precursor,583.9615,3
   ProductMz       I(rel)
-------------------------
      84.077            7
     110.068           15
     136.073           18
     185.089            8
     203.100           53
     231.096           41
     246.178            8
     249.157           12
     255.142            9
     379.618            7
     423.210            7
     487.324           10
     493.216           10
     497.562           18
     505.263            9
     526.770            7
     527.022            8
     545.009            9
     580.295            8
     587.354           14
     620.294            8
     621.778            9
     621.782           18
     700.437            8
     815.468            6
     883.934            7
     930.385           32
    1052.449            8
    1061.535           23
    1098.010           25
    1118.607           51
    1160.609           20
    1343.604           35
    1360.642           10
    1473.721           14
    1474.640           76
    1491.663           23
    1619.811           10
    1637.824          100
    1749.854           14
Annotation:
ion	m/z
y3^2+	203.100
y11	1360.642
y12	1473.721
y11-NH3	1343.604
b4-H2O^2+	255.142
a2	249.157
imm(Y)	136.073
Top hit: LYIHEDIADKFEEK
Estimated probability: 60%
Not ruled out: anything else (40%)

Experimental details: Sampled organism(s): Cuniculiplasma divulgatum. Proteins were cut into peptides with trypsin.